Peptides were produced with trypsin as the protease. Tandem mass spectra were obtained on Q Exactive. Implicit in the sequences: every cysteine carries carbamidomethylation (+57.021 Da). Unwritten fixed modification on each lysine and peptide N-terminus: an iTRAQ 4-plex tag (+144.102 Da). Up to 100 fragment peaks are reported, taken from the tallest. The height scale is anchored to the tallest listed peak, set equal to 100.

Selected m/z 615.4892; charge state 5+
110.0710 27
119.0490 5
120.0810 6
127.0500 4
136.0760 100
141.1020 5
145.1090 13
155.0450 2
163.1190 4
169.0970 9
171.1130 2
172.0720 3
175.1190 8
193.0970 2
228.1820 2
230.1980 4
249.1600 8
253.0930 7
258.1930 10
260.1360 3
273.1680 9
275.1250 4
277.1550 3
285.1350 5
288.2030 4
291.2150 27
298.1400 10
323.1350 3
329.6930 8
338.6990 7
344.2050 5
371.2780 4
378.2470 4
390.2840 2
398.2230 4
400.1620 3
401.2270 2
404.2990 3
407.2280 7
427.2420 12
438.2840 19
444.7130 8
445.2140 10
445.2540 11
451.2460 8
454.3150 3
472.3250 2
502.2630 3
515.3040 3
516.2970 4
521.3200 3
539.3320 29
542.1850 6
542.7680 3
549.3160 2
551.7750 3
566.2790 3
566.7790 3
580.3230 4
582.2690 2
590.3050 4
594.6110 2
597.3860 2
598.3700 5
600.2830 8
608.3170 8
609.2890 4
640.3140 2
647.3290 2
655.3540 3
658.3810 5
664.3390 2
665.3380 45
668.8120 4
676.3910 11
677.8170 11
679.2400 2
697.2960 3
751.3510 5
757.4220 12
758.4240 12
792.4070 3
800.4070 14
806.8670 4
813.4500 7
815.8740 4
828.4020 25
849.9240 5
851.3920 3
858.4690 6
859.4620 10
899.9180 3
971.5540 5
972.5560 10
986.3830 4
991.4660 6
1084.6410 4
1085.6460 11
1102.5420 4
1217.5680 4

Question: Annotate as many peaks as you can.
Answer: 291.22 (y1+ +K), 438.28 (y2+ +F), 539.33 (y3+ +T), 676.39 (y4+ +H), 338.70 (y4++), 813.45 (y5+ +H), 407.23 (y5++), 1102.54 (y8+ +SSD), 551.78 (y8++), 1217.57 (y9+ +D), 609.29 (y9++), 677.82 (y10++ +H), 751.35 (y11++ +F), 815.87 (y12++ +E), 851.39 (y13++ +A), 899.92 (y14++ +P), 600.28 (y14+++), 273.17 (b1+ +Q), 344.21 (b2+ +A), 445.25 (b3+ +T), 608.32 (b4+ +Y), 665.34 (b5+ +G), 828.40 (b6+ +Y), 991.47 (b7+ +Y), 521.32 (y3-H2O+), 658.38 (y4-H2O+), 329.69 (y4-H2O++), 398.22 (y5-H2O++), 542.77 (y8-H2O++), 668.81 (y10-H2O++), 806.87 (y12-H2O++), 427.24 (b3-H2O+), 590.31 (b4-H2O+), 647.33 (b5-H2O+), 580.32 (a4+), 800.41 (a6+), 141.10 (PA-CO internal), 169.10 (PA internal), 171.11 (LG internal), 172.07 (GN internal), 249.16 (YL-CO internal), 253.09 (HD internal), 275.13 (HH internal), 277.16 (YL internal), 285.14 (FH internal), 298.14 (PAE internal), 400.16 (FHD internal), 582.27 (PAEFH internal), 697.30 (PAEFHD internal), 110.07 (H immonium), 120.08 (F immonium), 136.08 (Y immonium), 145.11 (intact tag)

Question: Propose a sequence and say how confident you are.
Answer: QATYGYYLGNPAEFHDSSDHHTFK
Reliability: 0.99
Alternative assignments: -